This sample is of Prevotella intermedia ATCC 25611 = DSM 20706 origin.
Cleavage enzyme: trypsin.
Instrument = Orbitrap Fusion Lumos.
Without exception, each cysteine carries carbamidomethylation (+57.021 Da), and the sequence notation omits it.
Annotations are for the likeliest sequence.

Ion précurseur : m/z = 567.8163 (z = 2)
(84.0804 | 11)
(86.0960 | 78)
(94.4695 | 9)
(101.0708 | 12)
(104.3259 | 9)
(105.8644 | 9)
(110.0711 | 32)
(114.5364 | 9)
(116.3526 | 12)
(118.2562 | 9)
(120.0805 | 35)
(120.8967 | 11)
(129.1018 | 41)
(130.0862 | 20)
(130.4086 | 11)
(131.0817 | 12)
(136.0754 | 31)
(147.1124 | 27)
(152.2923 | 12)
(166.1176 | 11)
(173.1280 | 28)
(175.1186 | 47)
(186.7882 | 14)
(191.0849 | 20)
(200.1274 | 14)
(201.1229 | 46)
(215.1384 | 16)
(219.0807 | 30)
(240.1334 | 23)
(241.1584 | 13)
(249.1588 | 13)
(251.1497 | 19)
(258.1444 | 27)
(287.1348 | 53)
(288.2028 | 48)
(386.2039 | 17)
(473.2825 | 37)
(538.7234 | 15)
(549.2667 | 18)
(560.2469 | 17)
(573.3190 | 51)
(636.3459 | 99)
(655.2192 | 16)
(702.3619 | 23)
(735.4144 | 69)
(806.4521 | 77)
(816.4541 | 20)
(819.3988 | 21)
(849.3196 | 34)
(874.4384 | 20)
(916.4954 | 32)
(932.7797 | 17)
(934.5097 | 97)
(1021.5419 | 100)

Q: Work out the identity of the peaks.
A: y1 +R (175.1186); y4 +GLQ (473.2825); y5 +Y (636.3459); y6 +V (735.4144); y7 +A (806.4521); y9 +GA (934.5097); y10 +S (1021.5419); b2 +IS (201.1229); b3 +G (258.1444); b3-H2O (240.1334); a2 (173.1280); int. SGAA (287.1348); immonium L/I (86.0960); immonium Q (101.0708); immonium Y (136.0754)

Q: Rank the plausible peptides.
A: {"ISGAAVYGLQR": 0.99}